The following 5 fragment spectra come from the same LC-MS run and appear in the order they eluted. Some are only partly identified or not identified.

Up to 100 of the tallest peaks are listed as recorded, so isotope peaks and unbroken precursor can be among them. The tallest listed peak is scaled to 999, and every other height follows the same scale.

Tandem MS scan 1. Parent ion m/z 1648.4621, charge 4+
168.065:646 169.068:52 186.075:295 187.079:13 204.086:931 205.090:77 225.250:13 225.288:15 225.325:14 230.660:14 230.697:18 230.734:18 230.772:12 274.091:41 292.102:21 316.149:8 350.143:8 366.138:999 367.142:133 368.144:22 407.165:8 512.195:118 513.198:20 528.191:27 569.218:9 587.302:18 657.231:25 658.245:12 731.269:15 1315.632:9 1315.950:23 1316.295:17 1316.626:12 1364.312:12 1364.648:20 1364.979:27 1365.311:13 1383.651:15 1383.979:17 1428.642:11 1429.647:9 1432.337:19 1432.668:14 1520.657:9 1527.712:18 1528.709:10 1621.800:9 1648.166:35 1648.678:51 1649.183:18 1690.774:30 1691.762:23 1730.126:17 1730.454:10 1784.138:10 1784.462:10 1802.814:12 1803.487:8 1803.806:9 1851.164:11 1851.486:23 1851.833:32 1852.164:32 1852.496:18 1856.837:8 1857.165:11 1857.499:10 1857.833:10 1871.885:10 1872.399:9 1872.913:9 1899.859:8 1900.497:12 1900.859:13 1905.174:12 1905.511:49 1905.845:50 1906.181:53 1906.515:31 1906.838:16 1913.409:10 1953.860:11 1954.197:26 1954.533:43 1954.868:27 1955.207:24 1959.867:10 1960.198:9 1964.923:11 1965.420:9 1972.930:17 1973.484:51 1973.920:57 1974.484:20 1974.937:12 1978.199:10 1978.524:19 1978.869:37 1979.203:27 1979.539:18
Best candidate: not identified

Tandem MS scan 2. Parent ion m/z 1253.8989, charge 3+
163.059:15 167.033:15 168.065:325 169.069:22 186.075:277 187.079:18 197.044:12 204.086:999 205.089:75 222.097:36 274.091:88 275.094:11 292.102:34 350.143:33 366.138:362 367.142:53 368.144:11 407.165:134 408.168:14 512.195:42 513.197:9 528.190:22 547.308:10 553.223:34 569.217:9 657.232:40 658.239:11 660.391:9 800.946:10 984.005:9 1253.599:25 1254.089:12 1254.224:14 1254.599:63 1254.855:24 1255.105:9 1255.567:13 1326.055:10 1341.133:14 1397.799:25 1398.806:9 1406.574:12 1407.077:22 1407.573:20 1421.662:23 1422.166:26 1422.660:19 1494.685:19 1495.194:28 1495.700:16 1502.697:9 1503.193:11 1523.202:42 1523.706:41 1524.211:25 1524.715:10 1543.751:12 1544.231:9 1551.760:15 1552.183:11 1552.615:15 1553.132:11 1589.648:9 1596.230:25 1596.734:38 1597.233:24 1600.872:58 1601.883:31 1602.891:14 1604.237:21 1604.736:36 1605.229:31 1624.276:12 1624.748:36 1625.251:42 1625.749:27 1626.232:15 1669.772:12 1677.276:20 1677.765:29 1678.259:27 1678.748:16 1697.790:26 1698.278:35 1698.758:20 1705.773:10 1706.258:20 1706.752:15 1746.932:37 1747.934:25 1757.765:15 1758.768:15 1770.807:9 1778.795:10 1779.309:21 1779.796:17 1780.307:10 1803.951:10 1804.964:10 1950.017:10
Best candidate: not identified

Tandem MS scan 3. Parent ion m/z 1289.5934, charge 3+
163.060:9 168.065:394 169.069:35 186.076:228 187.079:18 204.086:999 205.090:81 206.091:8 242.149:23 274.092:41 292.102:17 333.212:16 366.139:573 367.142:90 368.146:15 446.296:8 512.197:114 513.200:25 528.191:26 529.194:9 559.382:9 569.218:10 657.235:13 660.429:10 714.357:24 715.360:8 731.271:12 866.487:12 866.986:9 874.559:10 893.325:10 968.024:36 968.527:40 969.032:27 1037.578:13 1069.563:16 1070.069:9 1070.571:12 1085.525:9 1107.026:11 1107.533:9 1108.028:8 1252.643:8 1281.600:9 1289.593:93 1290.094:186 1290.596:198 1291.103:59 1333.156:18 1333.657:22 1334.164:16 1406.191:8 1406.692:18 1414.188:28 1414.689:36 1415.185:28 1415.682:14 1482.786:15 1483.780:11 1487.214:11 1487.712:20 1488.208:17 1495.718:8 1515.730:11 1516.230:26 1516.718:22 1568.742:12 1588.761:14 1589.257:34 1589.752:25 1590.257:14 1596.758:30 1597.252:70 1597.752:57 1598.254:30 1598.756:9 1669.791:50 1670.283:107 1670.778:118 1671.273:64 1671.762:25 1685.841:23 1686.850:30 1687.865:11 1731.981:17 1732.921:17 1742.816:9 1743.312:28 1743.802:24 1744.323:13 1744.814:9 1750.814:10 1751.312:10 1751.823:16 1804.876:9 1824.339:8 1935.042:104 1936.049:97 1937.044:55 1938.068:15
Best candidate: LQLSNGNMTLTLLSVK, glycosylated (about 2134 Da of glycan, composition uncertain), taking the precursor as the M+1 isotope peak
How sure: 0.90
Could also be: n/a
Annotation: 204.086 HexNAc oxonium; 366.139 HexHexNAc oxonium; 168.065 HexNAc-2H2O oxonium; 186.076 HexNAc-H2O oxonium; 512.197 HexHexNAcFuc oxonium; 1935.042 Y1; 1936.049 Y1 isotope; 367.142 HexHexNAc oxonium isotope; 205.090 HexNAc oxonium isotope; 1937.044 Y1 2nd isotope; 968.527 Y1^2+ isotope; 968.024 Y1^2+; 169.069 HexNAc-2H2O oxonium isotope; 969.032 Y1^2+ 2nd isotope; 528.191 Hex2HexNAc oxonium; 513.200 HexHexNAcFuc oxonium isotope; 242.149 b2; 187.079 HexNAc-H2O oxonium isotope; 1731.981 Y0; 333.212 y3; 1069.563 Y2^2+; 368.146 HexHexNAc oxonium 2nd isotope; 1070.571 Y2^2+ 2nd isotope; 866.487 Y0^2+; 660.429 y6; 1070.069 Y2^2+ isotope; 866.986 Y0^2+ isotope; 529.194 Hex2HexNAc oxonium isotope; 206.091 HexNAc oxonium 2nd isotope

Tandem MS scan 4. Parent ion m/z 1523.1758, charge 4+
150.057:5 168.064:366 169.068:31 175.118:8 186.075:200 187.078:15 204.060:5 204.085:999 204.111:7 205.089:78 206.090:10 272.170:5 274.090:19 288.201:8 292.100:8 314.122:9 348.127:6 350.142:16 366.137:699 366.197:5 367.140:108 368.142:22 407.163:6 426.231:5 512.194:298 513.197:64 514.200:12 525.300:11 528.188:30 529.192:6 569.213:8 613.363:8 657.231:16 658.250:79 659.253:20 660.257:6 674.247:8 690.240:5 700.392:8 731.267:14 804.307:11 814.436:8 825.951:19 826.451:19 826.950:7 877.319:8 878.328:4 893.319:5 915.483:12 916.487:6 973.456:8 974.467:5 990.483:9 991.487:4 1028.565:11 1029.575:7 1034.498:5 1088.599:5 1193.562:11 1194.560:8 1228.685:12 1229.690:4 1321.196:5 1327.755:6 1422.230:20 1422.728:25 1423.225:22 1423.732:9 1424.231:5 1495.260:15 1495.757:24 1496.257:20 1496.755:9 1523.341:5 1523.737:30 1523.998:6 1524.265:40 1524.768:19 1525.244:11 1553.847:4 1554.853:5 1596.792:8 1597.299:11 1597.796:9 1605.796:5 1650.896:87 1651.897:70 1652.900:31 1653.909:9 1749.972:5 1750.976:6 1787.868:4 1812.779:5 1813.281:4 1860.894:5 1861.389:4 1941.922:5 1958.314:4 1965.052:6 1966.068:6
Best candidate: not identified

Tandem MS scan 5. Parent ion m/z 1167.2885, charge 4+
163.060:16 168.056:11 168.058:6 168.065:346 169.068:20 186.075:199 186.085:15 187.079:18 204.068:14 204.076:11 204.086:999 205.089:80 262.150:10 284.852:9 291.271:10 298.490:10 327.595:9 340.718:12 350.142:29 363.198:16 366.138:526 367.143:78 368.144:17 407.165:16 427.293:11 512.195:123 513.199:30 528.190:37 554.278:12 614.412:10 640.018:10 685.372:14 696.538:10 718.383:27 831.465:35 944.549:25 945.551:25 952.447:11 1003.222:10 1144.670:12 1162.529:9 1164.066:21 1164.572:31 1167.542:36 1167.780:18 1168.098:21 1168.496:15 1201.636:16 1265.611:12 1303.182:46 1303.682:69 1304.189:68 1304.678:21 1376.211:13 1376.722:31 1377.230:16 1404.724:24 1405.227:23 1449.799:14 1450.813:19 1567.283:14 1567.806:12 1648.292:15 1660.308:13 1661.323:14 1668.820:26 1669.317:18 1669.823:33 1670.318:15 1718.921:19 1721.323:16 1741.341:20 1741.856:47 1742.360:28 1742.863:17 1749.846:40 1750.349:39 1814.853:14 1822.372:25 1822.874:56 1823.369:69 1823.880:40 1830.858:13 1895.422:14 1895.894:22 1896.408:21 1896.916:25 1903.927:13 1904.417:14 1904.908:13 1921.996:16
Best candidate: LSLLEEPGNGTFTVILNQLTSR carrying about 2264 Da of N-glycan of unsettled composition
How sure: 0.90
Could also be: n/a
Annotation: 204.086 HexNAc oxonium; 366.138 HexHexNAc oxonium; 168.065 HexNAc-2H2O oxonium; 186.075 HexNAc-H2O oxonium; 512.195 HexHexNAcFuc oxonium; 205.089 HexNAc oxonium isotope; 367.143 HexHexNAc oxonium isotope; 1303.682 Y1^2+ isotope; 1304.189 Y1^2+ 2nd isotope; 1303.182 Y1^2+; 528.190 Hex2HexNAc oxonium; 831.465 y7; 1376.722 Y1+Fuc^2+ isotope; 513.199 HexHexNAcFuc oxonium isotope; 718.383 y6; 945.551 y8 isotope; 944.549 y8; 1404.724 Y2^2+; 1405.227 Y2^2+ isotope; 169.068 HexNAc-2H2O oxonium isotope; 1450.813 y13 isotope; 187.079 HexNAc-H2O oxonium isotope; 368.144 HexHexNAc oxonium 2nd isotope; 1377.230 Y1+Fuc^2+ 2nd isotope; 1201.636 Y0^2+; 363.198 y3; 685.372 b6; 1449.799 y13; 1376.211 Y1+Fuc^2+; 1144.670 y10; 427.293 b4

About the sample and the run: Enzymatic digestion was performed using trypsin. Fragmentation mode: HCD.